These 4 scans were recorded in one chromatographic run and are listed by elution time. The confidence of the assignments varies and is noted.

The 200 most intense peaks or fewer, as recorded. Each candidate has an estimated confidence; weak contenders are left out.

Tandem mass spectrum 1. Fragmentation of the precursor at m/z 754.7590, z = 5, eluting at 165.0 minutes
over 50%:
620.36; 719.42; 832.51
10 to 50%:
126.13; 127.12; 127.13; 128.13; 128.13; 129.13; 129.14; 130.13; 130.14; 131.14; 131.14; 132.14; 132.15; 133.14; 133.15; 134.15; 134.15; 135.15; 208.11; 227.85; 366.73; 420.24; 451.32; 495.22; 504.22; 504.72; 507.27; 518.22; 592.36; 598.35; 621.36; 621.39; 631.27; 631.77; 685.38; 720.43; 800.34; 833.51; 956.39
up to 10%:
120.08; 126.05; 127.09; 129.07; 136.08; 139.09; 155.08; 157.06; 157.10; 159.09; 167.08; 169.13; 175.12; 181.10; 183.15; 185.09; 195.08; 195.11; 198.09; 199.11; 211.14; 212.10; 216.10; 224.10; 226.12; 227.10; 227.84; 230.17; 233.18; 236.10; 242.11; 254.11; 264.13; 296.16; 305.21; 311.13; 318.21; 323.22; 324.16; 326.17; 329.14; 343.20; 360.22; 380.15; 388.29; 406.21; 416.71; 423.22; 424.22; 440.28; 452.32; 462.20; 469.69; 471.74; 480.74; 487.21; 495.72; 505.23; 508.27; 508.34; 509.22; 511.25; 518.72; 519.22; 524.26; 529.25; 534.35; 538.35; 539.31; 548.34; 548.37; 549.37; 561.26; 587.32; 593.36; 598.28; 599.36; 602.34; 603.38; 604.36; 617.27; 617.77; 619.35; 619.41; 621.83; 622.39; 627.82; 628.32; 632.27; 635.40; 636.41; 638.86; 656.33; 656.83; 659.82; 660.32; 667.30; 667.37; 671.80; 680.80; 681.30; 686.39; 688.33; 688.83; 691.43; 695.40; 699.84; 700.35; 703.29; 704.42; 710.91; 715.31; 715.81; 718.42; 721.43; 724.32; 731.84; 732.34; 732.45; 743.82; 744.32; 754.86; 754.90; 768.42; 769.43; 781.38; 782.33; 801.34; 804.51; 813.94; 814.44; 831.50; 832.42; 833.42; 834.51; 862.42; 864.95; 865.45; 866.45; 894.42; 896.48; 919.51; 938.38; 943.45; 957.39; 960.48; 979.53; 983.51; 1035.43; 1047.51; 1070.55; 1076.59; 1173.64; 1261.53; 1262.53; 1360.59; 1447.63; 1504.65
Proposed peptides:
1) (tmtpro)-DSLVLPPTQSSSDSS(ph)PPEVSGPSSSQM(ox)SM(ox)K(tmtpro) (confidence 0.40)
2) (tmtpro)-DSLVLPPT(ph)QSSSDSSPPEVSGPSSSQM(ox)SM(ox)K(tmtpro) (confidence 0.10)
3) (tmtpro)-DSLVLPPTQS(ph)SSDSSPPEVSGPSSSQM(ox)SM(ox)K(tmtpro) (confidence 0.10)
4) (tmtpro)-DSLVLPPTQSS(ph)SDSSPPEVSGPSSSQM(ox)SM(ox)K(tmtpro) (confidence 0.10)
Explained peaks (first sequence): {"451.32": "y1", "598.35": "y2", "685.38": "y3", "343.20": "y3²⁺", "832.42": "y4", "416.71": "y4²⁺", "960.48": "y5", "480.74": "y5²⁺", "1047.51": "y6", "524.26": "y6²⁺", "659.82": "y9²⁺", "688.33": "y10²⁺", "731.84": "y11²⁺", "781.38": "y12²⁺", "894.42": "y14²⁺", "420.24": "b1", "507.27": "b2", "620.36": "b3", "719.42": "b4", "832.51": "b5", "534.35": "y2-CH4SO", "621.39": "y3-CH4SO", "667.37": "y3-H2O", "768.42": "y4-CH4SO", "896.48": "y5-CH4SO", "943.45": "y5-NH3", "471.74": "y5-H2O²⁺", "983.51": "y6-CH4SO", "1070.55": "y7-CH4SO", "627.82": "y9-CH4SO²⁺", "656.33": "y10-CH4SO²⁺", "699.84": "y11-CH4SO²⁺", "862.42": "y14-CH4SO²⁺", "602.34": "b3-H2O", "592.36": "a3", "691.43": "a4", "804.51": "a5", "127.09": "int(GP-CO)", "155.08": "int(GP)", "157.10": "int(PS-CO)", "167.08": "int(PS-H2O)", "181.10": "int(PT-H2O)", "183.15": "int(LP-CO)", "185.09": "int(PS)", "195.11": "int(PP)", "198.09": "int(QS-H2O)", "199.11": "int(PT)", "211.14": "int(LP)", "216.10": "int(QS)", "224.10": "int(SGP-H2O)", "227.10": "int(PE)", "242.11": "int(SGP)", "296.16": "int(PPT)", "324.16": "int(PPE)", "326.17": "int(PEV)", "329.14": "int(SGPS)", "423.22": "int(PPEV)", "424.22": "int(PPTQ)", "487.21": "int(PSSSQ)", "511.25": "int(PPTQS)", "598.28": "int(PPTQSS)", "305.21": "tag ion", "126.13": "tag reporter", "127.12": "tag reporter", "127.13": "tag reporter", "128.13": "tag reporter", "128.13": "tag reporter", "129.13": "tag reporter", "129.14": "tag reporter", "130.13": "tag reporter", "130.14": "tag reporter", "131.14": "tag reporter", "131.14": "tag reporter", "132.14": "tag reporter", "132.15": "tag reporter", "133.14": "tag reporter", "133.15": "tag reporter", "134.15": "tag reporter", "134.15": "tag reporter", "135.15": "tag reporter", "452.32": "y1+i", "508.27": "b2+i", "593.36": "a3+i", "599.36": "y2+i", "621.36": "b3+i", "622.39": "y3-CH4SO+i", "628.32": "y9-CH4SO²⁺+i", "656.83": "y10-CH4SO²⁺+i", "660.32": "y9²⁺+i", "686.39": "y3+i", "688.83": "y10²⁺+i", "700.35": "y11-CH4SO²⁺+i", "720.43": "b4+i", "721.43": "b4+2i", "732.34": "y11²⁺+i", "769.43": "y4-CH4SO+i", "833.42": "y4+i", "833.51": "b5+i", "834.51": "b5+2i"}

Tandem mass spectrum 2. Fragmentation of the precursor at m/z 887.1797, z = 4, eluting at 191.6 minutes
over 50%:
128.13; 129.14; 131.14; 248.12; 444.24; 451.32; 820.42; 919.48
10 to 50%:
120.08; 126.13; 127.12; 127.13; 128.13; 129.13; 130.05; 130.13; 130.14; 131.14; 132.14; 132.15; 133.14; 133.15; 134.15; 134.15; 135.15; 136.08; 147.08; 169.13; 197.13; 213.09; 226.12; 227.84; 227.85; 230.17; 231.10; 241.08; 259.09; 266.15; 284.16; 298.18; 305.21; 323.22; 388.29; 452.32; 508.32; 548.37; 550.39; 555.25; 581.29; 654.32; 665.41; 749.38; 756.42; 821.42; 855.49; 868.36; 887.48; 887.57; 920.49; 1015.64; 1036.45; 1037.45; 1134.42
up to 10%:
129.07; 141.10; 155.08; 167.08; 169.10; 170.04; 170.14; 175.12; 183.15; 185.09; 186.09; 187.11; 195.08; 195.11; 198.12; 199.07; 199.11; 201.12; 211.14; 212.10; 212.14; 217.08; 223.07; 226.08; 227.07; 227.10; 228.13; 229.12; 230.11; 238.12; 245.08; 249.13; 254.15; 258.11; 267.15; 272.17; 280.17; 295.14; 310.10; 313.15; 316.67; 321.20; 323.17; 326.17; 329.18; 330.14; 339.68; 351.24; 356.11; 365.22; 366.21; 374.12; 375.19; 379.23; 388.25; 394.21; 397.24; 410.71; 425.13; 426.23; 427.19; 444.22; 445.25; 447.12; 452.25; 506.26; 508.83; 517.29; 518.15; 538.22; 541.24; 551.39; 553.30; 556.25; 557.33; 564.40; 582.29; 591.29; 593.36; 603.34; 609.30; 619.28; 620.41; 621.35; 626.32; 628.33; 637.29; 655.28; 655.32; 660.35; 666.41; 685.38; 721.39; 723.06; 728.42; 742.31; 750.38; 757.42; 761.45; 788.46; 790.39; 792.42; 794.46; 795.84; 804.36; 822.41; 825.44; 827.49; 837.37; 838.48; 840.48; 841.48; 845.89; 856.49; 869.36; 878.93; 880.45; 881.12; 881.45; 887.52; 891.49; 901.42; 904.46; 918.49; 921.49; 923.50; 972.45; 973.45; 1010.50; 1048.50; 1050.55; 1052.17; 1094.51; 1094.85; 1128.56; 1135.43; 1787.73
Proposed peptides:
1) (tmtpro)-M(ox)EPAAVPPQAM(ox)NSGS(ph)PAPQSNQVPVSLPVTQ (confidence 0.60)
2) (tmtpro)-M(ox)EPAAVPPQAM(ox)NSGSPAPQS(ph)NQVPVSLPVTQ (confidence 0.15)
3) (tmtpro)-M(ox)EPAAVPPQAM(ox)NS(ph)GSPAPQSNQVPVSLPVTQ (confidence 0.15)
Organism: Homo sapiens
Explained peaks (first sequence): {"147.08": "y1", "248.12": "y2", "444.24": "y4", "557.33": "y5", "840.48": "y8", "452.25": "b1", "581.29": "b2", "749.38": "b4", "820.42": "b5", "919.48": "b6", "129.07": "y1-H2O", "230.11": "y2-H2O", "231.10": "y2-NH3", "329.18": "y3-H2O", "426.23": "y4-H2O", "517.29": "b2-CH4SO", "685.38": "b4-CH4SO", "756.42": "b5-CH4SO", "855.49": "b6-CH4SO", "553.30": "a2", "721.39": "a4", "792.42": "a5", "891.49": "a6", "266.15": "int(PAP)", "280.17": "int(SLP-H2O)", "284.16": "int(PVS)", "295.14": "int(PQS-H2O)", "298.18": "int(SLP)", "313.15": "int(PQS)", "323.17": "int(PPQ)", "330.14": "int(QSN)", "365.22": "int(AVPP)", "394.21": "int(PPQA)", "397.24": "int(PVSL)", "427.19": "int(PQSN)", "541.24": "int(PPQAM(ox))", "555.25": "int(PQSNQ)", "593.36": "int(PVSLPV)", "654.32": "int(PQSNQV)", "655.28": "int(PPQAM(ox)N)", "305.21": "tag ion", "126.13": "tag reporter", "127.12": "tag reporter", "127.13": "tag reporter", "128.13": "tag reporter", "128.13": "tag reporter", "129.13": "tag reporter", "129.14": "tag reporter", "130.13": "tag reporter", "130.14": "tag reporter", "131.14": "tag reporter", "131.14": "tag reporter", "132.14": "tag reporter", "132.15": "tag reporter", "133.14": "tag reporter", "133.15": "tag reporter", "134.15": "tag reporter", "134.15": "tag reporter", "135.15": "tag reporter", "249.13": "y2+i", "267.15": "int(PAP)+i", "445.25": "y4+i", "556.25": "int(PQSNQ)+i", "582.29": "b2+i", "655.32": "int(PQSNQV)+i", "750.38": "b4+i", "757.42": "b5-CH4SO+i", "821.42": "b5+i", "841.48": "y8+i", "856.49": "b6-CH4SO+i", "920.49": "b6+i", "921.49": "b6+2i"}

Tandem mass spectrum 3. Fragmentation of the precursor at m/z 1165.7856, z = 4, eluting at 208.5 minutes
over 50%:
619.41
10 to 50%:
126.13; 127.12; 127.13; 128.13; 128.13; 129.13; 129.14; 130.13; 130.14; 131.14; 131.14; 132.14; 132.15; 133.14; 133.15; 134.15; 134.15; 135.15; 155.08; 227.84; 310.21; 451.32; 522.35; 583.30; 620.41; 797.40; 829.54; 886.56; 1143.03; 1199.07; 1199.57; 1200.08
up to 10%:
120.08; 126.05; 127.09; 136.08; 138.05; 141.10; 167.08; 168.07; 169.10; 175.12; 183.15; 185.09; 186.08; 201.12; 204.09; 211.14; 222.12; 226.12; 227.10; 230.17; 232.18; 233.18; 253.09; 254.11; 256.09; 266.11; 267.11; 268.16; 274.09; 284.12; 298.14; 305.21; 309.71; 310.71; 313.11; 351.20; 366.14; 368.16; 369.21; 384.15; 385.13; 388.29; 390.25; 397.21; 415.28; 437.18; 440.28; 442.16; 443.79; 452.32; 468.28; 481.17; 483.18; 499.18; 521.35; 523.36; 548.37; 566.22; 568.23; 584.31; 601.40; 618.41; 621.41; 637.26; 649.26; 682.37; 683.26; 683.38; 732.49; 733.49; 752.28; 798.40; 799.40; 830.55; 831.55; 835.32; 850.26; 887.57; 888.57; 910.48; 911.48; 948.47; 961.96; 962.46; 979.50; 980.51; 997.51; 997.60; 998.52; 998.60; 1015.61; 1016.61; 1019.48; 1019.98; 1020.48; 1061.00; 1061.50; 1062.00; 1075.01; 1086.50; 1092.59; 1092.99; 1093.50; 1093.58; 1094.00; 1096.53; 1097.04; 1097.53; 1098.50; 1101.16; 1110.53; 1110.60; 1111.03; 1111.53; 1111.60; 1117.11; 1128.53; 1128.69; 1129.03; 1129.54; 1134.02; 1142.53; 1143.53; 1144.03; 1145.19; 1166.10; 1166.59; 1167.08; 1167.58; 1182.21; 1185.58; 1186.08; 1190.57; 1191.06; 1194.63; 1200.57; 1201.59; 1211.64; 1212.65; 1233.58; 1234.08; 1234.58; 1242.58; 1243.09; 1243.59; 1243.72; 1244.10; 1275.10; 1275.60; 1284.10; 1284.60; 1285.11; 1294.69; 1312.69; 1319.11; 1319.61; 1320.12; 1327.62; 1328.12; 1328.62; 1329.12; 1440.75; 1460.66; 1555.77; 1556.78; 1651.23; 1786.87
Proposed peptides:
1) (tmtpro)-YDVDLSLTTQDTEHDM(ox)VISTS(ph)PSGGS(ph)EADIEGPLPAK(tmtpro) (confidence 0.35)
2) (tmtpro)-YDVDLSLTTQDTEHDM(ox)VISTS(ph)PS(ph)GGSEADIEGPLPAK(tmtpro) (confidence 0.25)
3) (tmtpro)-YDVDLSLTTQDTEHDM(ox)VIS(ph)TSPSGGS(ph)EADIEGPLPAK(tmtpro) (confidence 0.05)
4) (tmtpro)-YDVDLSLTTQDTEHDM(ox)VIS(ph)TS(ph)PSGGSEADIEGPLPAK(tmtpro) (confidence 0.05)
Explained peaks (first sequence): {"451.32": "y1", "522.35": "y2", "619.41": "y3", "310.21": "y3²⁺", "732.49": "y4", "829.54": "y5", "415.28": "y5²⁺", "886.56": "y6", "443.79": "y6²⁺", "1015.61": "y7", "1128.69": "y8", "1243.72": "y9", "468.28": "b1", "583.30": "b2", "682.37": "b3", "797.40": "b4", "910.48": "b5", "997.51": "b6", "1110.60": "b7", "1211.64": "b8", "1312.69": "b9", "1440.75": "b10", "1555.77": "b11", "961.96": "b14²⁺", "1019.48": "b15²⁺", "1092.99": "b16²⁺", "1142.53": "b17²⁺", "1199.07": "b18²⁺", "1242.58": "b19²⁺", "601.40": "y3-H2O", "997.60": "y7-H2O", "979.50": "b6-H2O", "1092.59": "b7-H2O", "1294.69": "b9-H2O", "1134.02": "b17-NH3²⁺", "1190.57": "b18-NH3²⁺", "1233.58": "b19-H2O²⁺", "1234.08": "b19-NH3²⁺", "1284.10": "b20-H2O²⁺", "1327.62": "b21-H3PO4²⁺", "440.28": "a1", "127.09": "int(GP-CO)", "141.10": "int(PA-CO)", "155.08": "int(GP)", "167.08": "int(PS-H2O)", "169.10": "int(PA)", "183.15": "int(PL-CO)", "185.09": "int(PS)", "201.12": "int(LS)", "211.14": "int(PL)", "253.09": "int(HD)", "266.11": "int(EGP-H2O)", "267.11": "int(EH)", "268.16": "int(GPL)", "284.12": "int(EGP)", "368.16": "int(TEH)", "397.21": "int(IEGP)", "483.18": "int(DTEH)", "136.08": "immonium Y", "305.21": "tag ion", "126.13": "tag reporter", "127.12": "tag reporter", "127.13": "tag reporter", "128.13": "tag reporter", "128.13": "tag reporter", "129.13": "tag reporter", "129.14": "tag reporter", "130.13": "tag reporter", "130.14": "tag reporter", "131.14": "tag reporter", "131.14": "tag reporter", "132.14": "tag reporter", "132.15": "tag reporter", "133.14": "tag reporter", "133.15": "tag reporter", "134.15": "tag reporter", "134.15": "tag reporter", "135.15": "tag reporter", "310.71": "y3²⁺+i", "452.32": "y1+i", "523.36": "y2+i", "584.31": "b2+i", "620.41": "y3+i", "621.41": "y3+2i", "683.38": "b3+i", "733.49": "y4+i", "798.40": "b4+i", "799.40": "b4+2i", "830.55": "y5+i", "831.55": "y5+2i", "887.57": "y6+i", "888.57": "y6+2i", "911.48": "b5+i", "962.46": "b14²⁺+i", "980.51": "b6-H2O+i", "998.52": "b6+i", "998.60": "y7-H2O+i", "1016.61": "y7+i", "1019.98": "b15²⁺+i", "1020.48": "b15²⁺+2i", "1093.50": "b16²⁺+i", "1093.58": "b7-H2O+i", "1094.00": "b16²⁺+2i", "1111.60": "b7+i", "1143.03": "b17²⁺+i", "1143.53": "b17²⁺+2i", "1144.03": "b17²⁺+3i", "1191.06": "b18-NH3²⁺+i", "1199.57": "b18²⁺+i", "1200.08": "b18²⁺+2i", "1200.57": "b18²⁺+3i", "1212.65": "b8+i", "1234.58": "b19-NH3²⁺+i", "1243.09": "b19²⁺+i", "1243.59": "b19²⁺+2i", "1244.10": "b19²⁺+3i", "1284.60": "b20-H2O²⁺+i", "1285.11": "b20-H2O²⁺+2i", "1328.12": "b21-H3PO4²⁺+i", "1328.62": "b21-H3PO4²⁺+2i", "1329.12": "b21-H3PO4²⁺+3i", "1556.78": "b11+i"}

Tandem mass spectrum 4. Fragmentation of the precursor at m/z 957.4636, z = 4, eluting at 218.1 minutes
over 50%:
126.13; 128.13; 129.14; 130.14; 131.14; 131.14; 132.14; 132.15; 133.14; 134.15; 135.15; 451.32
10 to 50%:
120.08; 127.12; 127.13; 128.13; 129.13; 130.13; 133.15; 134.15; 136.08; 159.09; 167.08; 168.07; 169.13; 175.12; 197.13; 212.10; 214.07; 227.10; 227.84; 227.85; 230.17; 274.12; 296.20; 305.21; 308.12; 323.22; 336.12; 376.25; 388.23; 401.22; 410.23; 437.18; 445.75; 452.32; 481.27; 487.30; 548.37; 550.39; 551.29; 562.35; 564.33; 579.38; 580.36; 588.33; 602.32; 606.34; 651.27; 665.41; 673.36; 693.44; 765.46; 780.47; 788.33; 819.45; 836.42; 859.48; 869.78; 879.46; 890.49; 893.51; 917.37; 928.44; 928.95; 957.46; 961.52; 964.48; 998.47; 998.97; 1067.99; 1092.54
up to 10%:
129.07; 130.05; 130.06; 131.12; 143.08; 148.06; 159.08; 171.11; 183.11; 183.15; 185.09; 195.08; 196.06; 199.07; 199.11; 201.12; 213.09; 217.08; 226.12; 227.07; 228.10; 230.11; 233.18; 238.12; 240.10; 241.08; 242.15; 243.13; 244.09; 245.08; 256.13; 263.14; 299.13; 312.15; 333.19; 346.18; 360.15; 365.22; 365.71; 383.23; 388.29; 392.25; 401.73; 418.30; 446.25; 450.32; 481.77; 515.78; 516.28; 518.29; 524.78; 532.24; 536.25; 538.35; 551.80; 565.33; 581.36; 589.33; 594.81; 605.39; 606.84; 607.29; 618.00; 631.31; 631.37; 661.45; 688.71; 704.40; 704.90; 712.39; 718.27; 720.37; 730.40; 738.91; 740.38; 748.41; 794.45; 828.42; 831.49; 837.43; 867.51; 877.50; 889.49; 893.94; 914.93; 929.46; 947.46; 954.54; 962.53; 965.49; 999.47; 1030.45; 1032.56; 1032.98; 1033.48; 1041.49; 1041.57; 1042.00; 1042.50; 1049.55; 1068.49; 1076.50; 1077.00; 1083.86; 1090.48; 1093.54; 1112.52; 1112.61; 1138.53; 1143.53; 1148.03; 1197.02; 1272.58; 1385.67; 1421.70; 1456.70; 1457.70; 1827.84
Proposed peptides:
1) (tmtpro)-APDPEGLARPVS(ph)PDS(ph)PEIISELQQYADVAAAR (confidence 0.99)
Organism: Homo sapiens
Explained peaks: {"175.12": "y1", "388.23": "y4", "487.30": "y5", "602.32": "y6", "673.36": "y7", "836.42": "y8", "964.48": "y9", "1092.54": "y10", "1421.70": "y13", "376.25": "b1", "588.33": "b3", "606.34": "b9²⁺", "704.40": "b11²⁺", "893.94": "b14²⁺", "1090.48": "b17²⁺", "947.46": "y9-NH3", "738.91": "b12-H3PO4²⁺", "928.44": "b15-H3PO4²⁺", "1041.49": "b17-H3PO4²⁺", "957.46": "prec⁴⁺", "136.08": "immonium Y", "305.21": "tag ion", "126.13": "tag reporter", "127.12": "tag reporter", "127.13": "tag reporter", "128.13": "tag reporter", "128.13": "tag reporter", "129.13": "tag reporter", "129.14": "tag reporter", "130.13": "tag reporter", "130.14": "tag reporter", "131.14": "tag reporter", "131.14": "tag reporter", "132.14": "tag reporter", "132.15": "tag reporter", "133.14": "tag reporter", "133.15": "tag reporter", "134.15": "tag reporter", "134.15": "tag reporter", "135.15": "tag reporter", "589.33": "b3+i", "606.84": "b9²⁺+i", "704.90": "b11²⁺+i", "837.43": "y8+i", "928.95": "b15-H3PO4²⁺+i", "965.49": "y9+i", "1042.00": "b17-H3PO4²⁺+i", "1042.50": "b17-H3PO4²⁺+2i", "1093.54": "y10+i"}

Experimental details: Sampled organism(s): Homo sapiens. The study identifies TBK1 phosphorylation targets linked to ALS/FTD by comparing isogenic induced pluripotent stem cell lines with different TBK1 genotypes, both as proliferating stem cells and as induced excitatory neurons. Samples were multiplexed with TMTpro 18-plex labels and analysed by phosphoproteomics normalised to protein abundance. Sample details: method: TMTpro 18-plex, Orbitrap HCD MS2. Enzymatic digestion was performed using trypsin. Fragment ions were generated by HCD.